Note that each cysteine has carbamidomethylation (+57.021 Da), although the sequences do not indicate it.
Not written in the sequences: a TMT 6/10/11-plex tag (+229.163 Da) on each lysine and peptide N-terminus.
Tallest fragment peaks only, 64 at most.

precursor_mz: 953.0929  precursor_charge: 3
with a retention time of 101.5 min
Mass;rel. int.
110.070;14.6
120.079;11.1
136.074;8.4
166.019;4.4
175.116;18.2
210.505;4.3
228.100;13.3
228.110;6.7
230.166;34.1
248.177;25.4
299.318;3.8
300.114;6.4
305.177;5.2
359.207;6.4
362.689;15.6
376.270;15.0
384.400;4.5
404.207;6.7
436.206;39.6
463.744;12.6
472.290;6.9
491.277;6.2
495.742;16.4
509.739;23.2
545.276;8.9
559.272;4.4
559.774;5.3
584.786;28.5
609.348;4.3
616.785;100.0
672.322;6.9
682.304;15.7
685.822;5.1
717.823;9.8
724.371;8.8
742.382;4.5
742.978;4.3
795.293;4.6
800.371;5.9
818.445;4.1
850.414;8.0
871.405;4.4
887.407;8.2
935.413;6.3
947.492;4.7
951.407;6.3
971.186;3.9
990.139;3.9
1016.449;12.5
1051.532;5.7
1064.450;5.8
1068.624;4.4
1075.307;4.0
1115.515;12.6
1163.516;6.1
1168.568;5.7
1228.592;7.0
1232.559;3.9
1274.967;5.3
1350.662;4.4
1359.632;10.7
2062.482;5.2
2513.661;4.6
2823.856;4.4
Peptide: ELHDM[Oxidation]FVDMAM[Oxidation]LVESQGEMIDR
Reliability: almost certain, 99%
Alternative assignments: -
Modified residues: oxidation on M5 and oxidation on M11
Calculated mass: 2856.3005 Da
Bond coverage: 14 of 21
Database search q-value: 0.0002
From protein: Syntaxin-1B (Stx1b, P61264)
Location: 210-231
Observed mass: 2856.257 Da
Residues the ladder does not order: M11-L12, S15-D21
Peak annotations:
y1	175.12
y8	935.41
y9	1064.45
y10	1163.52
b1	359.21
b2	472.29
b3	609.35
b3^2	305.18
b4	724.37
b4^2	362.69
b5	871.41
b5^2	436.21
b6^2	509.74
b7^2	559.27
b8	1232.56
b8^2	616.79
b9^2	682.30
b10^2	717.82
y12-CH4SO	1359.63
b8-CH4SO	1168.57
immonium H	110.07
immonium F	120.08
intact tag	230.17
b7^2 iso1	559.77

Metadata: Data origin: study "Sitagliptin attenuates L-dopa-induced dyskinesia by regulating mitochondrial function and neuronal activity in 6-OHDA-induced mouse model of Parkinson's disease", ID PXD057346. Species sampled: Mus musculus. The sample: run type: fraction series; material: striatum; mixed conditions: vehicle + L-dopa and sitagliptin + L-dopa; fraction: fraction 11. The protease here was trypsin. Mass spectrometer Orbitrap Exploris 240, fragmentation HCD.